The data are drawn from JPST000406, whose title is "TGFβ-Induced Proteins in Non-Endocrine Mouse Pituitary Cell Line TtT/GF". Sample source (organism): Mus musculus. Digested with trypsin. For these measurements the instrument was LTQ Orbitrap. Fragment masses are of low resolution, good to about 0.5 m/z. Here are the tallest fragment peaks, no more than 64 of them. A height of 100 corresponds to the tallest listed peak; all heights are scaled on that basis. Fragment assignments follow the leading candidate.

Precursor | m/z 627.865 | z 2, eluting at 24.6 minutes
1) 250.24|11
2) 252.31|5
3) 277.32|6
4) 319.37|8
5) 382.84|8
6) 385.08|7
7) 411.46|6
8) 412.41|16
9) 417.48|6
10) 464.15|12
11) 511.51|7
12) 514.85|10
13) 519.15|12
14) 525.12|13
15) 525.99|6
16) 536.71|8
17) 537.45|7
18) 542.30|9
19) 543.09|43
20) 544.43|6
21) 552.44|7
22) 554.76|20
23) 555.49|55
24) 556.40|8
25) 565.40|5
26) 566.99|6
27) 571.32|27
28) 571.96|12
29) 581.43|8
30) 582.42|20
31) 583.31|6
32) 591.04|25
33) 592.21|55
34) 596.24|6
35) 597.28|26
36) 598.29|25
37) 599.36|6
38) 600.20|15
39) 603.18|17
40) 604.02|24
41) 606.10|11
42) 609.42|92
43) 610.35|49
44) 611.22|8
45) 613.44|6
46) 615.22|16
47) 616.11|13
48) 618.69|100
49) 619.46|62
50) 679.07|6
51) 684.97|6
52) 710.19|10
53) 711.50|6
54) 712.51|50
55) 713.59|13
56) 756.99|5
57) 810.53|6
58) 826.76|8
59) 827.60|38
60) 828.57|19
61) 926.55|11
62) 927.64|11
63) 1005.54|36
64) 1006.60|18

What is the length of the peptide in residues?
Residues: 12.

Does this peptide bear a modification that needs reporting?
Yes. Modification entry: a heavy SILAC label on R10 and a heavy SILAC label on K12.

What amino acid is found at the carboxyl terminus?
Lysine, i.e. K.

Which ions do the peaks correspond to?
y2 250.24, y3 412.41, y4 511.51, y6 712.51, y7 827.60, y8 926.55, y8++ 464.15, y11++ 571.32, b10 1005.54, y5-NH3 581.43, y7-NH3 810.53, y10++ or b6 543.09, precursor-H2O++ 618.69, y6 M+1 713.59, y7 M+1 828.57, b10 M+1 1006.60

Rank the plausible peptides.
IGGTVDNSVR[+6.0201]PK[+6.0201]
Probability correct: 99%